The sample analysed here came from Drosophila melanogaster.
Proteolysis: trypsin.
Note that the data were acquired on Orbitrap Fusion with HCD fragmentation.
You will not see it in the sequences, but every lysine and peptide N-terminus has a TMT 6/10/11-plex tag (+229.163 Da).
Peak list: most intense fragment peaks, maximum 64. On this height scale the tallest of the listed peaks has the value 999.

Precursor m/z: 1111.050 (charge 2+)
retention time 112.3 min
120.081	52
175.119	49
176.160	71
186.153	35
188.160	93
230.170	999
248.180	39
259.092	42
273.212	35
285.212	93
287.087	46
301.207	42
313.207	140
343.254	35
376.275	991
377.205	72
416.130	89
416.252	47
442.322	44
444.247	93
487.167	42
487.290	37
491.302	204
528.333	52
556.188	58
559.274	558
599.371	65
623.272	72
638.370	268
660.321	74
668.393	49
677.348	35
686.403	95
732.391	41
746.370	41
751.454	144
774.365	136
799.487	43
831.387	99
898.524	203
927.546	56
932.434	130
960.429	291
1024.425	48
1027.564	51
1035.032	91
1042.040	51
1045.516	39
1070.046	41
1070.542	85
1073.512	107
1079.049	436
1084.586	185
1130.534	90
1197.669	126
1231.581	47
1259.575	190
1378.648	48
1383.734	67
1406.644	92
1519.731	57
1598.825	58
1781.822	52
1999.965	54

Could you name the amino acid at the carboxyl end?
That is lysine (K).

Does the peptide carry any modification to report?
Yes. Modification(s): oxidation on M1.

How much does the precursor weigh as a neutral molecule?
From (m/z − 1.00728) × 2 we get 2220.085 Da.

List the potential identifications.
1. M(ox)MDTNGELGEFLFDK 0.98

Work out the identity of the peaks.
230.17 [cleaved tag] | 376.28 [y1] | 559.27 [b3-CH4SO] | 1079.05 [p-CH4SO++] | 960.43 [b7-CH4SO] | 638.37 [y3] | 491.30 [y2] | 898.52 [y5] | 1259.58 [b10-CH4SO] | 1084.59 [y7] | 751.45 [y4] | 774.37 [b5-CH4SO] | 1197.67 [y8] | 1073.51 [b8-CH4SO] | 831.39 [b6-CH4SO] | 444.25 [b2-CH4SO] | 1406.64 [b11-CH4SO] | 1130.53 [b9-CH4SO] | 660.32 [b4-CH4SO] | 623.27 [b3] | 377.21 [b1] | 1383.73 [y10] | 1598.83 [y12] | 1519.73 [b12-CH4SO] | 1781.82 [b14-CH4SO] | 120.08 [Imm-F] | 1027.56 [y6] | 1024.43 [b7]

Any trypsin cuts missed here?
Missed cleavages: none.

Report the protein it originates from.
Ferritin heavy chain (Fer1HCH, Q7KRU8), residues 189 to 203; the same sequence is also encoded elsewhere (other genes: 1).

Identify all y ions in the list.
y1, y2, y3, y4, y5, y6, y7, y8, y10 and y12.